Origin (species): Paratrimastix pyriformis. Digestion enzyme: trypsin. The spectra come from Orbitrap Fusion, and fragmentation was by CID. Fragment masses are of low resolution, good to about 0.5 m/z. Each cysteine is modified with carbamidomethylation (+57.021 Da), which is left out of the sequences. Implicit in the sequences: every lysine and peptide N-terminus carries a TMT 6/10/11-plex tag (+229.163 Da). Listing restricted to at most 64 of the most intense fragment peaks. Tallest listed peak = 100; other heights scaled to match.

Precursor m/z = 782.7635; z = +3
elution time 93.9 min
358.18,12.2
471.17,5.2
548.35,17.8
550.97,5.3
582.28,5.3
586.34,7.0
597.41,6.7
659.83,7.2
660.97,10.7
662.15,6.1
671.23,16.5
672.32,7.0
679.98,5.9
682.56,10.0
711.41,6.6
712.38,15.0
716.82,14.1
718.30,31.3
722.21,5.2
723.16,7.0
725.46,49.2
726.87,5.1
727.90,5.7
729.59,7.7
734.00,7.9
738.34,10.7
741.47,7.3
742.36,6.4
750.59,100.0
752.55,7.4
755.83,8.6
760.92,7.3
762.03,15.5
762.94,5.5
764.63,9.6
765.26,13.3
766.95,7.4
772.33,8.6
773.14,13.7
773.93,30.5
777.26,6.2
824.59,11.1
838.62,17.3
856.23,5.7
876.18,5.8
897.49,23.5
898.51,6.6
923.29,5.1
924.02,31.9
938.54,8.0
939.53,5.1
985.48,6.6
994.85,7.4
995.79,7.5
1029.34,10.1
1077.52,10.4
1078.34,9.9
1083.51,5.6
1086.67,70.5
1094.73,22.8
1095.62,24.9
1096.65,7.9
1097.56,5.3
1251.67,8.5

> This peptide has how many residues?
19 amino acid residues.

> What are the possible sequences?
QLLQLNRPAGEPEGNPLDR
ID confidence: 0.99
Next best: none close

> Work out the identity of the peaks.
b18^2+ (1086.67), b11^2+ (725.46), b15^2+ (924.02), b12^2+ (773.93), b7 (1095.62), y8 (897.49), b7^2+ (548.35), b13^2+ (838.62), y6 (671.23), b4 (712.38), b11-NH3^2+ or b11-H2O^2+ (716.82), b1 (358.18), b10^2+ (660.97), b17^2+ (1029.34), y12 (1251.67), y17^2+ (938.54), b7 iso1 (1096.65), y6 iso1 (672.32), y8 iso1 (898.51), y10 (1083.51), b2 (471.17)

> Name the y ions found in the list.
y6, y8, y10, y12 and y17.

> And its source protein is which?
ATP-dependent rRNA helicase RRP3 (PAPYR_2533, A0ABQ8URX5), residues 957 to 975.